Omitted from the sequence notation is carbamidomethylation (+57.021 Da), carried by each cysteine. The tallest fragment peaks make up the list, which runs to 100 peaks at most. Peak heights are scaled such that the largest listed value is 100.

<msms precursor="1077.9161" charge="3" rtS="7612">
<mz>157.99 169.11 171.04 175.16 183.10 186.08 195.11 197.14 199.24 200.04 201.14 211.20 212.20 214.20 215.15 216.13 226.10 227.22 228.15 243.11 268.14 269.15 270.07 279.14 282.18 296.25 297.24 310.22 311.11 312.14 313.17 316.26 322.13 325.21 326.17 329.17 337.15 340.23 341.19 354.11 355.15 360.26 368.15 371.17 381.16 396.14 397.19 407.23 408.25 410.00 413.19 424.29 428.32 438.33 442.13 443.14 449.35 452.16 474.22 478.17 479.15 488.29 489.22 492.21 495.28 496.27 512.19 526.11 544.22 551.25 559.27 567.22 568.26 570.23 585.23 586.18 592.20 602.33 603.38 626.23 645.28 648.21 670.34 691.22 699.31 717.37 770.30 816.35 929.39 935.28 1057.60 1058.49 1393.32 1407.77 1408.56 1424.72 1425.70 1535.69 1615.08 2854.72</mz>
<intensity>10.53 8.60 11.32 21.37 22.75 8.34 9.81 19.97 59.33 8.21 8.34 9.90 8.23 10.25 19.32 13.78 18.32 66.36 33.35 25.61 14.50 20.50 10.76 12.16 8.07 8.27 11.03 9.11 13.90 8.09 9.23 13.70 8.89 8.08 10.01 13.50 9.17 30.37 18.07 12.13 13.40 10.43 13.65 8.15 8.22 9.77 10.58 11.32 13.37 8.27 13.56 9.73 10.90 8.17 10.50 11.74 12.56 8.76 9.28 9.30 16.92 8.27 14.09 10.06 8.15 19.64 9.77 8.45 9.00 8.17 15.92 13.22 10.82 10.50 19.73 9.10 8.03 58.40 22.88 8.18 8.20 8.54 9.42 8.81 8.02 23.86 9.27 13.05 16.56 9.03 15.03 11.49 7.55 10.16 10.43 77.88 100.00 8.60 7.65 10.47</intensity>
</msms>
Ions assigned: {"175.16": "y1 +R", "360.26": "y3 +GQ", "488.29": "y4 +K", "602.33": "y5 +N", "717.37": "y6 +D", "816.35": "y7 +V", "929.39": "y8 +L", "1057.60": "y9 +Q", "1424.72": "y13", "227.22": "b2 +LL", "340.23": "b3 +L", "585.23": "y5-NH3", "699.31": "y6-H2O", "1407.77": "y13-NH3", "199.24": "a2", "586.18": "y5-NH3 isotope", "603.38": "y5 isotope", "1058.49": "y9 isotope"}
Match: LLLTNPLGSTELELNAQPGNVQLVDNKGQR
P(correct): 90%
Precursor error: +0.2 ppm
Bond coverage: 11 of 29
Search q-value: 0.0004
From protein: Outer-membrane lipoprotein LolB (lolB, P61321)
Protein positions: 83-112
Organism: Escherichia coli
Measured neutral mass: 3230.726 Da
Order taken from the database: T4-Q17, P18-V21, G28-Q29

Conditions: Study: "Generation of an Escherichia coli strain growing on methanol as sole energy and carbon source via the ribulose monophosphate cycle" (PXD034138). Species: Escherichia coli. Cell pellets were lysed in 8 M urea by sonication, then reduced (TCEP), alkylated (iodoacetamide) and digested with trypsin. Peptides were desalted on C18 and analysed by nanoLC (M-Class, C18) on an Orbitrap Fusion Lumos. Recorded for this sample: material: cells. Protein cleavage by trypsin. Run on Orbitrap Fusion Lumos. The fragment scans are low resolution (about ±0.5 m/z).